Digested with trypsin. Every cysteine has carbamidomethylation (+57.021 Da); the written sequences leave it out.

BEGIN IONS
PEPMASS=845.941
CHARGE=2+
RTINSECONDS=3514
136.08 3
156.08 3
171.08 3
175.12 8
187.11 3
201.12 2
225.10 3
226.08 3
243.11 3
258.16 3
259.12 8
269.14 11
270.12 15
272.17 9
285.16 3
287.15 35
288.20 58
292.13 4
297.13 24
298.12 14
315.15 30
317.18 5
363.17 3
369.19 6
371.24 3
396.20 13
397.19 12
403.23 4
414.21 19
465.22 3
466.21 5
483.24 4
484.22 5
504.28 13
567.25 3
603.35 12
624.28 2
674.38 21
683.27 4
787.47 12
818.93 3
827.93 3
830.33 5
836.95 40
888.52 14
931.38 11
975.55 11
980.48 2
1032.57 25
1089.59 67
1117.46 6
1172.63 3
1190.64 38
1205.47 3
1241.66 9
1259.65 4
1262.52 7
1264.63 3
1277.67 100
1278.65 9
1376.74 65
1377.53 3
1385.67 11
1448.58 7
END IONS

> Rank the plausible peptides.
QWVSTGGSTLAVTDLR
Match probability: 99%
Not ruled out: n/a

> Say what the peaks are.
175.12 [y1]; 187.11 [int(VS)]; 201.12 [int(VT)]; 287.15 [a2]; 288.20 [y2]; 297.13 [b2-H2O]; 298.12 [b2-NH3]; 315.15 [b2]; 396.20 [b3-H2O]; 397.19 [b3-NH3]; 403.23 [y3]; 414.21 [b3]; 483.24 [b4-H2O]; 484.22 [b4-NH3]; 504.28 [y4]; 603.35 [y5]; 674.38 [y6]; 787.47 [y7]; 888.52 [y8]; 975.55 [y9]; 1032.57 [y10]; 1089.59 [y11]; 1172.63 [y12-H2O]; 1190.64 [y12]; 1259.65 [y13-H2O]; 1277.67 [y13]; 1376.74 [y14]; 1385.67 [b14-H2O]